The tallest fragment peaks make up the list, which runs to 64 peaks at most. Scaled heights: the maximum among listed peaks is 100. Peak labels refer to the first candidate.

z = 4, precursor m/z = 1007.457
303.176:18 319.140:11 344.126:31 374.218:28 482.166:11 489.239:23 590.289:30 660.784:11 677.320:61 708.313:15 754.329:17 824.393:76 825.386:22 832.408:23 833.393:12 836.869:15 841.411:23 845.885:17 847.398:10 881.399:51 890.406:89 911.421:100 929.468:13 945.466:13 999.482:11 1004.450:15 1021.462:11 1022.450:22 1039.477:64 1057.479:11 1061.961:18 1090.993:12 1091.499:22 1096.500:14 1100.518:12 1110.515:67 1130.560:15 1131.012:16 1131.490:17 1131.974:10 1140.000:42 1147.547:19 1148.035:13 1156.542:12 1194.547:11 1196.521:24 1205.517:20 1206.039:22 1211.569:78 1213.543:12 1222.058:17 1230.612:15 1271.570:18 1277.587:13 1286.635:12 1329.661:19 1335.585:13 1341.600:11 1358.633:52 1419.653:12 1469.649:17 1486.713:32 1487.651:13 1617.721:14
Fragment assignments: {"y9": 911.421, "b16^2+": 890.406, "y12": 1211.569, "y8": 824.393, "y11": 1110.515, "y10": 1039.477, "y7": 677.320, "y13": 1358.633, "b16-18^2+": 881.399, "b21-18^2+": 1140.000, "y14": 1486.713, "int(PMD)": 344.126, "y6": 590.289, "y4": 374.218, "b22-18^2+": 1196.521, "b16-98^2+": 841.411, "y5": 489.239, "y10-17": 1022.450, "y3": 303.176, "b19^2+": 1061.961, "b15-18^2+": 845.885, "b23-98^2+": 1222.058, "y14-17": 1469.649, "b19^3+": 708.313, "b18^2+": 1004.450, "y15": 1617.721, "y28-17^2+": 1487.651, "b22-98^2+": 1156.542, "b12": 1419.653, "y10-18": 1021.462, "b11^2+": 660.784, "y13-17": 1341.600, "y12-17": 1194.547}
Leading candidate: IRS(ph)TSTPNVHM(ox)VSTTAPMDSSLMQFTAQSFSTDAAGR 0.30 or IRSTST(ph)PNVHM(ox)VSTTAPMDSSLMQFTAQSFSTDAAGR 0.25 or IRSTS(ph)TPNVHM(ox)VSTTAPMDSSLMQFTAQSFSTDAAGR 0.20 or IRST(ph)STPNVHM(ox)VSTTAPMDSSLMQFTAQSFSTDAAGR 0.10 or anything else 0.15
Source protein: Serine/threonine-protein kinase A-Raf (Araf, P04627)

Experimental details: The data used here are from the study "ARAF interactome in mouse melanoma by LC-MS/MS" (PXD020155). Taxonomy: Mus musculus. Conditions of this sample: strain: NRAS-mutated mouse melanoma cells; material: cultured melanoma cells; medium: HAM F-12 with 10% fetal bovine serum; extract: anti-ARAF immunoprecipitation, on-bead tryptic digest. The protein sample was treated with trypsin for digestion. Spectra were recorded on Q Exactive HF-X using HCD fragmentation.